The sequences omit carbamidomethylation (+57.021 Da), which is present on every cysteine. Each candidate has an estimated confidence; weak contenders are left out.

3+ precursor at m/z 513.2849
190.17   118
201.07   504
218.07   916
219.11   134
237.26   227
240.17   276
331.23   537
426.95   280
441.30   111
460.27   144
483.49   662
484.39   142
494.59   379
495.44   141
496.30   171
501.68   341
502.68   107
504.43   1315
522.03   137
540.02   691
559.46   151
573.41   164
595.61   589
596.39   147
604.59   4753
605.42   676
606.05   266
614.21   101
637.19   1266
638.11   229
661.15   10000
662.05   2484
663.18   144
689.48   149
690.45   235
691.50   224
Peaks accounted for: y7^2 426.95; y8^2 +L 483.49; y9^2 +I 540.02; y10^2 +E 604.59; y11^2 +I 661.15; y12^3 +C 494.59; b2 +GC 218.07; b3 +I 331.23
Candidate: GCIEILNEVHLIK (prob. 90%)
Molecular formula: C68H116N18O20S; Precursor mass error: -0.3 ppm; Bonds covered: 6 of 12; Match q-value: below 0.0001; Order not fixed by the main ion series: N7-K13

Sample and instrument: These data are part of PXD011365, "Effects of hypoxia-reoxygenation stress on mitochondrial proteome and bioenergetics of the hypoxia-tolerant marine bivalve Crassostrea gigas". Species of origin: Magallana gigas. Sample conditions: material: gill mitochondria; extract: phosphoprotein-enriched mitochondrial proteins. The protease used was trypsin. Fragment m/z values are accurate only to about 0.5.